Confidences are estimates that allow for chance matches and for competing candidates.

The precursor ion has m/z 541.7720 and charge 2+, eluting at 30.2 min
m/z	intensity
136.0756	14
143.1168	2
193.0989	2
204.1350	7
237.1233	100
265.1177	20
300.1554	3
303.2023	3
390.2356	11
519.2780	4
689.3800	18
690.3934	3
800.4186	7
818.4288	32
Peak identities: {"y2 +GK": 204.1350, "y3 +V": 303.2023, "y4 +S": 390.2356, "y5 +E": 519.2780, "y7 +GI": 689.3800, "y8 +E": 818.4288, "b2 +TY": 265.1177, "y8-18": 800.4186, "a2": 237.1233, "internal EGI": 300.1554, "immonium Y": 136.0756}
Interpretation: TYEGIESVGK (prob. 99%)
Elemental formula: C47H75N11O18
Mass error: +0.3 ppm
Intensity explained: 97%
Residues the ladder does not order: T1-Y2, G4-I5, G9-K10

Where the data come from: Experimental condition: organism: Medusavirus; material: purified virus particles; extract: whole virion proteins, tryptic digest; genome: AP018495. Proteins were digested with trypsin. Acquisition was done on Q Exactive Plus.